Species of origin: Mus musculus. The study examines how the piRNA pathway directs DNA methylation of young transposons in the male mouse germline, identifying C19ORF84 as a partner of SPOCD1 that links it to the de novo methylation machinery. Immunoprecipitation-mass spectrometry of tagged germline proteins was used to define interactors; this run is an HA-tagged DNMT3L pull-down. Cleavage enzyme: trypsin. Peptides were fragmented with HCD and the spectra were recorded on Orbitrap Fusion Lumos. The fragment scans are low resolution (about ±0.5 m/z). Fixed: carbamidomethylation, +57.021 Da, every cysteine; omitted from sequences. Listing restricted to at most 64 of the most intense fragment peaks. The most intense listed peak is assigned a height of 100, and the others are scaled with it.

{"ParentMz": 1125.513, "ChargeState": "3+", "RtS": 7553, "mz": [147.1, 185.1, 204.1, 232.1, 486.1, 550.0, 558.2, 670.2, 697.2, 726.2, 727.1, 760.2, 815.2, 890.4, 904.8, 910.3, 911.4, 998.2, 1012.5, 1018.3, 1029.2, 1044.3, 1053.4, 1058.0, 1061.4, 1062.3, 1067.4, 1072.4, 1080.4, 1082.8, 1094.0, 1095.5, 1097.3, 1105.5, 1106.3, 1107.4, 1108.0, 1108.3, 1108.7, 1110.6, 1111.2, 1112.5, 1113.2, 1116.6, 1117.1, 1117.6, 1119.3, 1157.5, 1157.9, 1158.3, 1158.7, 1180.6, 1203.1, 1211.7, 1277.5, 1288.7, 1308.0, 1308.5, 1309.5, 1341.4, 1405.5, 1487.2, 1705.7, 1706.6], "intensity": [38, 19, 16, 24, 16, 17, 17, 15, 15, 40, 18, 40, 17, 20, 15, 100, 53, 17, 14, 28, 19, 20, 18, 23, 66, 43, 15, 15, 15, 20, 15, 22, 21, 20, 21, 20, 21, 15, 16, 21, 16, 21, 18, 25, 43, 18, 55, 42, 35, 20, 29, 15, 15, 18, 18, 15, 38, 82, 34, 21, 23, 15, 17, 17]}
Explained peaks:
y10 910.3
y34 2+ 1308.5
b9 1061.4
p-H2O 3+ 1119.3
y10 isotope 911.4
b9 isotope 1062.3
y31 2+ 1157.5
b6 760.2
y8 726.2
y2 232.1
b26 2+ 1058.0
y12 or b27 2+ 1106.3
b27-H2O 2+ 1097.3
b25 2+ 1029.2
y8 isotope 727.1
b4 550.0
y29 2+ 1080.4
Proposed sequence: SWM[+15.9949]EPLPGFPGGAGGGGGSGGGGGGGPGPVPSPGGPAN[+0.9840]GR [55%]
Measured neutral mass: 3373.517 Da